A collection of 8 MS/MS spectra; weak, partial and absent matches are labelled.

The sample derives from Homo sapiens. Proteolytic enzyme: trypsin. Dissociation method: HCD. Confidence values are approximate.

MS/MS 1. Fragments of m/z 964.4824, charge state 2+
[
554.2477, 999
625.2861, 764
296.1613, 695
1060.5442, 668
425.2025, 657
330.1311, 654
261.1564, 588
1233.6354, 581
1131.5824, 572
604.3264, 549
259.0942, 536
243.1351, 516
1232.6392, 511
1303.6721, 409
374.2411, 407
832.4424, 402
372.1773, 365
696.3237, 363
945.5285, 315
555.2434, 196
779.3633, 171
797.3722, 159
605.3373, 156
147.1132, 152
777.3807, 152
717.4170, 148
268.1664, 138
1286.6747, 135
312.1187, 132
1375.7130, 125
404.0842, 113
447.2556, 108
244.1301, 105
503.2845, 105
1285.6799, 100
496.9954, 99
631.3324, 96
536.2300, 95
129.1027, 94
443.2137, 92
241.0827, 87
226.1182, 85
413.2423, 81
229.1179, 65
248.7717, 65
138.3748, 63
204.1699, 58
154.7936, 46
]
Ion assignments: 129.1027 -> y1-H2O+, 147.1132 -> y1+, 229.1179 -> int DL, 241.0827 -> int EE-H2O, 243.1351 -> int LE, 244.1301 -> y2-NH3+, 259.0942 -> int EE, 261.1564 -> y2+, 268.1664 -> a3+, 296.1613 -> b3+, 312.1187 -> int EEA-H2O, 330.1311 -> int EEA, 372.1773 -> int LEE, 374.2411 -> y3+, 425.2025 -> b4+, 443.2137 -> int ALEE, 503.2845 -> y4+, 554.2477 -> b5+, 604.3264 -> y5+, 625.2861 -> b6+, 696.3237 -> b7+, 717.4170 -> y6+, 779.3633 -> b8-H2O+, 797.3722 -> b8+, 832.4424 -> y7+, 945.5285 -> y8+, 1131.5824 -> y10+, 1232.6392 -> y11+, 1233.6354 -> y11+ isotope, 1303.6721 -> y12+
Sequences that fit:
1. [Gln->pyro-Glu]-QALEEAATADLDITEINK	99%
Molecular formula: C82H134N20O33; Precursor mass error: +4.2 ppm; Source protein: Borealin (CDCA8, Q53HL2); Residues: 81-98

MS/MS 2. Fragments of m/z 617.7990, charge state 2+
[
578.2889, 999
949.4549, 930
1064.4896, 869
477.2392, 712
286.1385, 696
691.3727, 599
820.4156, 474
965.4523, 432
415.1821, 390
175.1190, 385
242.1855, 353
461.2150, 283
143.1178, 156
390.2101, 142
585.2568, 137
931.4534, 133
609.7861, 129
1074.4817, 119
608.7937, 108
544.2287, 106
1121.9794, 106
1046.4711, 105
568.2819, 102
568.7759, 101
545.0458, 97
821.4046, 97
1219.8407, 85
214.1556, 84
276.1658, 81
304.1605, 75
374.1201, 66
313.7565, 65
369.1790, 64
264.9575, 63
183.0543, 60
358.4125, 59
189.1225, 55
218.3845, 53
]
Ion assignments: 143.1178 -> a1+, 175.1190 -> y1+, 286.1385 -> b2+, 374.1201 -> int DEE, 390.2101 -> y3+, 415.1821 -> b3+, 477.2392 -> y4+, 544.2287 -> b4+, 578.2889 -> y5+, 608.7937 -> p-H2O++, 691.3727 -> y6+, 820.4156 -> y7+, 931.4534 -> y8-H2O+, 949.4549 -> y8+, 1046.4711 -> y9-H2O+, 1064.4896 -> y9+
Sequences that fit:
1. [Acetyl]-KDEELTSSQR	98%
Molecular formula: C49H83N15O22; Precursor mass error: -0.2 ppm; Source protein: Membrane-bound glycerophospholipid O-acyltransferase 2 (MBOAT2, Q6ZWT7); Residues: 155-164

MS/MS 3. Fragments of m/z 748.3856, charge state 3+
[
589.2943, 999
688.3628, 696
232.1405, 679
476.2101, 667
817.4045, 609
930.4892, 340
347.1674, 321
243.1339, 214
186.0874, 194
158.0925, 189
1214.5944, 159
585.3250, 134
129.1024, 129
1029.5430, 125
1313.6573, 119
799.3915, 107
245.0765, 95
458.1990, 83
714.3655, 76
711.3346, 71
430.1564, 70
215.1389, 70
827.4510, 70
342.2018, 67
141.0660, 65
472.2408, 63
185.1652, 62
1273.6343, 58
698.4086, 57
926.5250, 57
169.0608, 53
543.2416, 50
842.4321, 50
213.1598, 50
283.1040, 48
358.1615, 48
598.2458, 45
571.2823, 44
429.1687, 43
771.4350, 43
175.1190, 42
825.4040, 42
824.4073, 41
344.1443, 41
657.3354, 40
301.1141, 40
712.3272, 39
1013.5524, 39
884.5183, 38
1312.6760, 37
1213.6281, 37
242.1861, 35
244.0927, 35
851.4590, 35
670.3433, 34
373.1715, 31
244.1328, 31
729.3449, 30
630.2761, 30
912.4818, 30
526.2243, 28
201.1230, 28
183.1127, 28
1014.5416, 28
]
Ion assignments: 158.0925 -> a2+, 169.0608 -> b2-NH3+, 175.1190 -> y1+, 183.1127 -> int LS-H2O, 185.1652 -> int VL-CO, 186.0874 -> b2+, 201.1230 -> int LS, 213.1598 -> int VL, 215.1389 -> int EL-CO, 232.1405 -> y2+, 242.1861 -> int LK, 243.1339 -> int EL, 245.0765 -> int N[Deamidated]E, 283.1040 -> b3-H2O+, 301.1141 -> b3+, 342.2018 -> int EVL, 344.1443 -> int DEV, 347.1674 -> y3+, 358.1615 -> int N[Deamidated]EL, 373.1715 -> int KDE, 430.1564 -> b4+, 458.1990 -> y4-H2O+, 472.2408 -> int KDEV, 476.2101 -> y4+, 543.2416 -> b5+, 571.2823 -> y5-H2O+, 589.2943 -> y5+, 630.2761 -> b6+, 657.3354 -> b12++, 688.3628 -> y6+, 711.3346 -> b7-H2O+, 729.3449 -> b7+, 799.3915 -> y7-H2O+, 817.4045 -> y7+, 824.4073 -> b8-H2O+, 825.4040 -> b8-NH3+, 842.4321 -> b8+, 912.4818 -> y8-H2O+, 930.4892 -> y8+, 1214.5944 -> b11+, 1273.6343 -> y11+, 1313.6573 -> b12+
Sequences that fit:
1. NAN[Deamidated]ELSVLKDEVLEVLEDGR	98%
Molecular formula: C95H159N25O37; Precursor mass error: +0.9 ppm; Source protein: Epidermal growth factor receptor kinase substrate 8-like protein 2 (EPS8L2, Q9H6S3); Residues: 507-526

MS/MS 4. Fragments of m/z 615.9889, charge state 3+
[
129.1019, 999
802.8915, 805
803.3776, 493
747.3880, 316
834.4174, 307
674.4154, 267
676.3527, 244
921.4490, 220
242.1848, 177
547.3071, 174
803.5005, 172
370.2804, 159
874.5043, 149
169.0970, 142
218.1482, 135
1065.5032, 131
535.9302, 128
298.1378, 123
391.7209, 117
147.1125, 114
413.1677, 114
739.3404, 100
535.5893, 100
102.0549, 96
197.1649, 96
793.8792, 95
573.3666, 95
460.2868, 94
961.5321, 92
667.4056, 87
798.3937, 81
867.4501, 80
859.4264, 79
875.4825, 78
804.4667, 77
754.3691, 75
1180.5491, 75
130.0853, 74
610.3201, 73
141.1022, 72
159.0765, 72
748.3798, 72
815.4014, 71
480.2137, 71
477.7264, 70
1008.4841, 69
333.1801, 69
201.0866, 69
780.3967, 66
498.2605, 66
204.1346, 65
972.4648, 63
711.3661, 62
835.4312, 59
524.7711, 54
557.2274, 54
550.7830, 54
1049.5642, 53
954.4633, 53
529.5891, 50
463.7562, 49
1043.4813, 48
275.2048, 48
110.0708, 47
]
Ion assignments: 102.0549 -> immonium E, 129.1019 -> b2++, 130.0853 -> y1-NH3+, 147.1125 -> y1+, 218.1482 -> y2+, 298.1378 -> int PAE, 333.1801 -> y3+, 370.2804 -> b3+, 498.2605 -> b10-NH3++, 547.3071 -> y5+, 610.3201 -> p-NH3+++, 667.4056 -> b6+, 676.3527 -> y6+, 747.3880 -> y7+, 834.4174 -> y8+, 859.4264 -> y17++, 921.4490 -> y9+, 1008.4841 -> y10+, 1065.5032 -> y11+
Sequences that fit:
1. KKLPAENGSSSAETLN[Deamidated]AK	99%
Molecular formula: C77H132N22O30; Precursor mass error: -1.7 ppm; Source protein: Myosin light chain kinase, smooth muscle (MYLK, Q15746); Residues: 989-1006

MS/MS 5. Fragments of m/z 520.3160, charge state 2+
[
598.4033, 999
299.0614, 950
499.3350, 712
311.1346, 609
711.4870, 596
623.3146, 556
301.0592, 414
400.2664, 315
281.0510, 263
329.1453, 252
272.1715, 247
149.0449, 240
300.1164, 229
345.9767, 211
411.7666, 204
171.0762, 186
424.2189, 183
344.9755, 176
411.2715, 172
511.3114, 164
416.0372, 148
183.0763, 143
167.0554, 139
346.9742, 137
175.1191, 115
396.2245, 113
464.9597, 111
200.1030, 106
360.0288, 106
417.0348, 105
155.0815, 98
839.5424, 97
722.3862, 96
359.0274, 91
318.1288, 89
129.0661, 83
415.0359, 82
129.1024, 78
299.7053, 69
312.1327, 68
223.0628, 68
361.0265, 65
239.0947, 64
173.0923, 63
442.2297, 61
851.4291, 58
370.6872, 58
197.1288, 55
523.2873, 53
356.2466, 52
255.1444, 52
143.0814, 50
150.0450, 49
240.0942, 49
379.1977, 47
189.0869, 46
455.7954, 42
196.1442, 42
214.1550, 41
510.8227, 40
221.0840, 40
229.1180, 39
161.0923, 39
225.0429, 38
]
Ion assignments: 173.0923 -> a2+, 175.1191 -> y1+, 183.0763 -> b2-H2O+, 200.1030 -> int AQ, 255.1444 -> y2-NH3+, 272.1715 -> y2+, 299.7053 -> y5++, 311.1346 -> b3-H2O+, 329.1453 -> b3+, 356.2466 -> y6++, 400.2664 -> y3+, 411.7666 -> y7-NH3++, 424.2189 -> b4-H2O+, 442.2297 -> b4+, 455.7954 -> y8++, 499.3350 -> y4+, 511.3114 -> p-H2O++, 523.2873 -> b5-H2O+, 598.4033 -> y5+, 711.4870 -> y6+, 839.5424 -> y7+
Sequences that fit:
1. Q[Deamidated]AQIVVKPR	99%
Molecular formula: C46H82N14O13; Precursor mass error: -1.1 ppm; Source protein: Coiled-coil domain-containing protein 43 (CCDC43, Q96MW1); Residues: 110-118

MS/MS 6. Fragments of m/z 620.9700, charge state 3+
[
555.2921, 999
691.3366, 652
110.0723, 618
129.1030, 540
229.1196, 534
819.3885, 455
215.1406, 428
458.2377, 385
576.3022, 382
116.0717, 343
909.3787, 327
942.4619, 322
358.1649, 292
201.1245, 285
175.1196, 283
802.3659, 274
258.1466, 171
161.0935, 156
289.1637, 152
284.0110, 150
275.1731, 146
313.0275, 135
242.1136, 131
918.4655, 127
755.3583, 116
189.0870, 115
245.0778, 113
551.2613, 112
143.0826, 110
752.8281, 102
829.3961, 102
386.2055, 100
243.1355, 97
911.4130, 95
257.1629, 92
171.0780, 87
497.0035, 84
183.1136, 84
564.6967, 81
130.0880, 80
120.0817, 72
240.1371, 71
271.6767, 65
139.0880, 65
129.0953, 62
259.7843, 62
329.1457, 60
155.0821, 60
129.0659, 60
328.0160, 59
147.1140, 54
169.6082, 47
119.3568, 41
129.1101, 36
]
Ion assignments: 129.1030 -> y1-H2O+, 130.0880 -> y1-NH3+, 147.1140 -> y1+, 201.1245 -> a2+, 229.1196 -> b2+, 257.1629 -> y2-H2O+, 258.1466 -> y2-NH3+, 275.1731 -> y2+, 329.1457 -> int DNV, 358.1649 -> b3+, 386.2055 -> y3-H2O+, 576.3022 -> y5+, 691.3366 -> y6+, 802.3659 -> y7-NH3+, 819.3885 -> y7+, 918.4655 -> y8+, 942.4619 -> b8+
Sequences that fit:
1. IDEIKNDNVQDTAEQK via the M+1 peak	80%
2. IDEIKN[Deamidated]DNVQDTAEQK	10%
Source protein: Tumor necrosis factor receptor superfamily member 6 (FAS, P25445); Residues: 259-274

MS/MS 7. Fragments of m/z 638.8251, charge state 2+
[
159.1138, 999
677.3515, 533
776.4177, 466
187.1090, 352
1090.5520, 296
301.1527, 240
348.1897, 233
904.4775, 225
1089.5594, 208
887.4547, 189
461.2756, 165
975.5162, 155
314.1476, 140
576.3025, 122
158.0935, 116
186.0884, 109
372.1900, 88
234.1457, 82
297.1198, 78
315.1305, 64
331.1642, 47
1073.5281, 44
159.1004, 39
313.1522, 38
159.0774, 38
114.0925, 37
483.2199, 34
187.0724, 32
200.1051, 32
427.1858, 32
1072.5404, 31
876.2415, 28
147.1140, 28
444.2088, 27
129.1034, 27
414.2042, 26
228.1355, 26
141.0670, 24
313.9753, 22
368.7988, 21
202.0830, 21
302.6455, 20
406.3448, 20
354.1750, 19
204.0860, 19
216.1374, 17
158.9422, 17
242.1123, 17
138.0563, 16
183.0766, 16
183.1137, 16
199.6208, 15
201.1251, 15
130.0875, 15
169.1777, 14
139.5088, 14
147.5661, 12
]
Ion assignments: 129.1034 -> y1-H2O+, 130.0875 -> y1-NH3+, 147.1140 -> y1+, 158.0935 -> int NA-CO, 159.1138 -> a2+, 183.1137 -> int VT-H2O, 186.0884 -> int NA, 187.1090 -> b2+, 200.1051 -> int AQ, 201.1251 -> int VT, 202.0830 -> int NS, 216.1374 -> y2-H2O+, 228.1355 -> int QV, 234.1457 -> y2+, 301.1527 -> b3+, 314.1476 -> int NAQ, 331.1642 -> y3-NH3+, 348.1897 -> y3+, 354.1750 -> b4-H2O+, 372.1900 -> b4+, 444.2088 -> int QVTD, 461.2756 -> y4+, 483.2199 -> b5-NH3+, 576.3025 -> y5+, 677.3515 -> y6+, 776.4177 -> y7+, 887.4547 -> y8-NH3+, 904.4775 -> y8+, 975.5162 -> y9+, 1072.5404 -> y10-NH3+, 1089.5594 -> y10+
Sequences that fit:
1. SVNAQVTDINSK via the M+1 peak	90%
Molecular formula: C52H90N16O21; Source protein: Tumor necrosis factor receptor superfamily member 6 (FAS, P25445); Residues: 22-33

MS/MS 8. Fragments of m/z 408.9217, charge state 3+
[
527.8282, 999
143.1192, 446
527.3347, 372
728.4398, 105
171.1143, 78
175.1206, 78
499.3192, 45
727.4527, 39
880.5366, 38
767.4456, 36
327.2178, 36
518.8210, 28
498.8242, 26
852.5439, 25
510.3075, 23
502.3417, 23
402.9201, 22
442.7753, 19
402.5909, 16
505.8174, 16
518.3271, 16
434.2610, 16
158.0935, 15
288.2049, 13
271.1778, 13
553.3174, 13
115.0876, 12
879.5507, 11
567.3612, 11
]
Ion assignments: 143.1192 -> a2+, 158.0935 -> y1-NH3+, 171.1143 -> b2+, 175.1206 -> y1+, 271.1778 -> y2-NH3+, 288.2049 -> y2+, 327.2178 -> int GLR, 402.9201 -> p-H2O+++, 434.2610 -> y7-NH3++, 442.7753 -> y7++, 499.3192 -> y8++, 502.3417 -> y4+, 518.8210 -> y9-H2O++, 527.8282 -> y9++, 728.4398 -> y6+
Sequences that fit:
1. GLGLRPQ[Deamidated]TLLR	99%
Molecular formula: C54H97N17O15; Precursor mass error: +6.7 ppm; Source protein: Putative uncharacterized protein C19orf73 (C19orf73, Q9NVV2); Residues: 93-103